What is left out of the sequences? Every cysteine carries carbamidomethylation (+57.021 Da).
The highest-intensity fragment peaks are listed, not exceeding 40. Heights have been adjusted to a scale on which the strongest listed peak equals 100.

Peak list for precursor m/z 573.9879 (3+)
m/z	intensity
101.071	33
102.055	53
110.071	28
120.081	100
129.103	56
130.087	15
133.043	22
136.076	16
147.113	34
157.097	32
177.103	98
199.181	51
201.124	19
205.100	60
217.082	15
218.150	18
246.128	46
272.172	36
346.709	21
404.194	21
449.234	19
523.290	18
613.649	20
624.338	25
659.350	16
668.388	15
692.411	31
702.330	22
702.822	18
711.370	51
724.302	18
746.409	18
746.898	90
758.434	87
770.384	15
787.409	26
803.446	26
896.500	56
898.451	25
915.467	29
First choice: GFPRPLLDLSTASFAK
Confidence: very high
Mass error: +3.7 ppm | Matched intensity: 49% | Backbone bonds with an ion: 8 of 15 | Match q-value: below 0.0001
Ion assignments: 120.081 -> immonium F, 129.103 -> y1-H2O, 130.087 -> y1-NH3, 147.113 -> y1, 177.103 -> a2, 201.124 -> y2-NH3, 205.100 -> b2, 218.150 -> y2, 523.290 -> y5, 624.338 -> y6, 668.388 -> b6, 692.411 -> int. PRPLLD, 711.370 -> y7, 758.434 -> y14²⁺, 896.500 -> b8

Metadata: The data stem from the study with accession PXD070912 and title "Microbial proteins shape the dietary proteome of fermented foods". Sample conditions: material: tempeh; extract: SDS lysate, S-Trap tryptic peptides. Proteolytic enzyme: trypsin. Instrument: Orbitrap Exploris 480 (fragmentation by HCD).